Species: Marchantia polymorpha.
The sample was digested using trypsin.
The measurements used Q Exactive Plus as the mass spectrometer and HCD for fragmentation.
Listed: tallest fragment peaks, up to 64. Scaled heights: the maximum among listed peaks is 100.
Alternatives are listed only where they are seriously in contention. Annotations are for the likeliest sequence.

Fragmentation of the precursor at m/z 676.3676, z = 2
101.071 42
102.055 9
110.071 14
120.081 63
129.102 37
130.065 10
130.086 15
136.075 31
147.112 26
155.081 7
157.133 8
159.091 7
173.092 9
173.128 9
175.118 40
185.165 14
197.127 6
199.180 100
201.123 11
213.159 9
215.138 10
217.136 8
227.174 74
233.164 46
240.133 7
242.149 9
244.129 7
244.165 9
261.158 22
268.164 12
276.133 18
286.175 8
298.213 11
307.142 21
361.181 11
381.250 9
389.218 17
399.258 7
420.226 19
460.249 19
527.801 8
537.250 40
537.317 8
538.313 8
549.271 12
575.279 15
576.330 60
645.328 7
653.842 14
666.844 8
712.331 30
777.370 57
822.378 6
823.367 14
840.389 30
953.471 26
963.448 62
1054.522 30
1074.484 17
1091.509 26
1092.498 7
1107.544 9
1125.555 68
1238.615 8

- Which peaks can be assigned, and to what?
  immonium Q 101.071
immonium E 102.055
y1-H2O+ 129.102
y1-NH3+ 130.086
immonium Y 136.075
y1+ 147.112
a2+ 199.180
b2+ 227.174
internal LAT-H2O 268.164
internal LAT 286.175
b3+ 298.213
y2+ 307.142
b4-H2O+ 381.250
b4+ 399.258
y3+ 420.226
y4+ 549.271
y5+ 712.331
y6-H2O+ 822.378
y6-NH3+ 823.367
y6+ 840.389
y7+ 953.471
y8+ 1054.522
y9-H2O+ 1107.544
y9+ 1125.555

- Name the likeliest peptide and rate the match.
  LLATLQYELC(+57.02)K 99%
Likely also present: LFQWTTDVADR [z=2] - y1+ 175.118, b2+ 261.158, y3+ 361.181, b3+ 389.218, y4+ 460.249, y5+ 575.279, y7+ 777.370, y8+ 963.448, y9+ 1091.509